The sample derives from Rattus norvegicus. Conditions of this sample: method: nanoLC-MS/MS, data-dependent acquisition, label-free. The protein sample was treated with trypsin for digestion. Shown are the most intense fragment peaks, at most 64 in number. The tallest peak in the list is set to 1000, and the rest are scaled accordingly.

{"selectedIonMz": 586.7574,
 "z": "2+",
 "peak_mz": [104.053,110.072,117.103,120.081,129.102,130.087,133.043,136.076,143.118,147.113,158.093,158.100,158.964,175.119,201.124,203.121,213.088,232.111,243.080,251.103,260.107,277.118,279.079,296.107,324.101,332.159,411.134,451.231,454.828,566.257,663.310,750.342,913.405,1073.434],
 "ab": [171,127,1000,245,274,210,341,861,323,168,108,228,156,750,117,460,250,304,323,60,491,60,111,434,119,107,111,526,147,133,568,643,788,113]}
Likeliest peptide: VC(cam)YSPDFER
Confidence in the match: near certain, 99%
PTMs: carbamidomethylation on C2; Molecular formula: C51H73N13O17S; Theoretical neutral mass: 1171.4968 Da; Precursor neutral mass: 1171.500 Da; Specificity: one end was not made by the enzyme
Fragment assignments:
ion	m/z
y1	175.119
y3	451.231
y4	566.257
y5	663.310
y5 2+	332.159
y6	750.342
y7	913.405
y8	1073.434
b2	260.107
y1-NH3	158.093
a2	232.111
internal-PD	213.088
internal-YS	251.103
internal-FE	277.118
internal-C(cam)Y-CO	296.107
internal-C(cam)Y	324.101
internal-C(cam)YS	411.134
imm(F)	120.081
imm(C(cam))	133.043
imm(Y)	136.076